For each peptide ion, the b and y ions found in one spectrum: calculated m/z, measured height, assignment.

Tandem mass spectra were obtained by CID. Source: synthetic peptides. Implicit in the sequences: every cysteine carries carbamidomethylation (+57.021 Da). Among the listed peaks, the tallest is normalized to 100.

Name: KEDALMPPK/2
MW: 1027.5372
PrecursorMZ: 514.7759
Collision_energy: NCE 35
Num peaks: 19
147.113 1 y1+
244.166 17 y2+
258.145 6 b2+
341.218 92 y3+
373.172 8 b3+
386.207 1 y7++
393.197 5 b7++
441.723 4 b8++
444.209 3 b4+
450.728 4 y8++
472.259 12 y4+
557.293 11 b5+
585.343 4 y5+
656.380 18 y6+
688.333 100 b6+
771.407 30 y7+
785.386 16 b7+
882.439 7 b8+
900.450 72 y8+

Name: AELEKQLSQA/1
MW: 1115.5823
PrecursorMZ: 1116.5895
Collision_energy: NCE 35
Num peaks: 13
314.171 1 b3+
418.230 1 y4+
443.214 12 b4+
546.288 3 y5+
571.309 9 b5+
674.383 21 y6+
699.367 51 b6+
803.426 9 y7+
812.451 79 b7+
899.483 50 b8+
916.510 25 y8+
1027.542 100 b9+
1045.552 4 y9+

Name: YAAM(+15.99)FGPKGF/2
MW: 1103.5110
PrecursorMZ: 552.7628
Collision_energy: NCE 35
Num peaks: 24
166.086 7 y1+
223.108 18 y2+
235.108 42 b2+
253.142 1 y5++
306.145 20 b3+
326.676 1 y6++
351.203 6 y3+
400.194 4 y7++
435.713 38 y8++
441.713 3 b8++
448.255 39 y4+
453.180 31 b4+
470.223 31 b9++
471.231 6 y9++
505.277 69 y5+
600.249 24 b5+
652.345 73 y6+
657.270 21 b6+
754.323 3 b7+
799.381 32 y7+
870.418 100 y8+
882.418 29 b8+
939.439 12 b9+
941.455 16 y9+